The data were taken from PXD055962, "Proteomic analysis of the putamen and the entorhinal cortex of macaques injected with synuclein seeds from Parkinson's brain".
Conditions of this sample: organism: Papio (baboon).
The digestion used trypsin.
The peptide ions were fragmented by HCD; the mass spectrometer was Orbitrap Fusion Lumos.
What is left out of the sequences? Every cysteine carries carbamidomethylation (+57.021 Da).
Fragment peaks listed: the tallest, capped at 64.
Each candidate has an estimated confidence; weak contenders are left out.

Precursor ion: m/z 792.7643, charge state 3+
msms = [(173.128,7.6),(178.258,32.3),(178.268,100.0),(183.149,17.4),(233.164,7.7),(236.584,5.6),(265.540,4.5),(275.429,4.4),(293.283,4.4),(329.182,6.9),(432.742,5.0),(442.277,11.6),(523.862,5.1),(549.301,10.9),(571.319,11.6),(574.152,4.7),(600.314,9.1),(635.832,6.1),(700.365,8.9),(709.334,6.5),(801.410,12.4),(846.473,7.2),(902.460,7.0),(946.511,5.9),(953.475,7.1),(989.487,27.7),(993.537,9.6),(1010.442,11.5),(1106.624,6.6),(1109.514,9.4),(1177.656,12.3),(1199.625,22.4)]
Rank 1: AKYEQLLFLAPLSTTEEPLGR (99%)
Calculated monoisotopic mass: 2375.2737 Da
Bond coverage: 10 of 20
Observed mass: 2375.271 Da
Order taken from the database: A1-L7, P11-L12, P18-R21
Assigned peaks: y4+ (442.277); y5+ (571.319); y11++ (600.314); y12++ (635.832); y6+ (700.365); y7+ (801.410); b7+ (846.473); y8+ (902.460); y9+ (989.487); b8+ (993.537); b9+ (1106.624); b10+ (1177.656); y11+ (1199.625)
Probably mixed in: SIQFVDWCPTGFK [z=2] - b3+ (329.182); y5+ (549.301); y6+ (709.334); y8+ (1010.442); y9+ (1109.514)